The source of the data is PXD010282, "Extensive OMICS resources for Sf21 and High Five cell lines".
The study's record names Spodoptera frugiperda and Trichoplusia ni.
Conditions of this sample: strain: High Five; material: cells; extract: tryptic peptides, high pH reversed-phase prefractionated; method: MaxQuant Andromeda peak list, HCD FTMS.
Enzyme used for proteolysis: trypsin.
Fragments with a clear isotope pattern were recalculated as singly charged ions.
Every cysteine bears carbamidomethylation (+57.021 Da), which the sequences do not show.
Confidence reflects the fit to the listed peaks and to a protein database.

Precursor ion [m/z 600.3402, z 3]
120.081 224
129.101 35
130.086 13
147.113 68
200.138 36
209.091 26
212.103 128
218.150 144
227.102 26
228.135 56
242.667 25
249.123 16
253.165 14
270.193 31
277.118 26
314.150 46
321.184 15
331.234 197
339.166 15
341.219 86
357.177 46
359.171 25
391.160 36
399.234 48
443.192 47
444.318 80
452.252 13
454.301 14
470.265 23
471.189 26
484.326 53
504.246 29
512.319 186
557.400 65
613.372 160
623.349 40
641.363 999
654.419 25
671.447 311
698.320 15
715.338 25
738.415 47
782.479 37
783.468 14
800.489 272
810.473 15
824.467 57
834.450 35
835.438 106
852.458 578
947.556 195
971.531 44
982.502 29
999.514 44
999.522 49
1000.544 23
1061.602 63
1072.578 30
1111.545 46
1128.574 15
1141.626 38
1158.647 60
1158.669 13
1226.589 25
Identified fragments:
120.08 imm F
129.10 y1-H2O
130.09 y1-NH3
147.11 y1
200.14 y2-H2O
209.09 internal EP-H2O
212.10 internal PN
218.15 y2
227.10 internal EP
228.14 internal NL
249.12 internal FE-CO
253.17 b2-NH3
270.19 b2
277.12 internal FE
321.18 b5²⁺
331.23 y3
339.17 internal ENL-H2O
341.22 internal NLI
357.18 internal ENL
359.17 internal PNF
391.16 internal NFE
399.23 b3
444.32 y4
454.30 internal NLII
470.27 internal ENLI
484.33 a4
504.25 internal FENL
512.32 b4
557.40 y5
623.35 b5-H2O
641.36 b5
654.42 y6-NH3
671.45 y6
715.34 internal PNFENL
738.42 b6
782.48 y7-H2O
783.47 y7-NH3
800.49 y7
824.47 a7
834.45 b7-H2O
835.44 b7-NH3
852.46 b7
947.56 y8
971.53 a8
982.50 b8-NH3
999.52 b8
1061.60 y9
1111.55 b9-NH3
1128.57 b9
1141.63 y10-NH3
1158.65 y10
Rank 1: IRELEPNFENLIIAK (very strong, 99%)
Monoisotopic mass: 1797.9989 Da
Precursor mass error: -0.1 ppm
Bonds covered: 13 of 14
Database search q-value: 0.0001
Order not shown by the fragments: I1-R2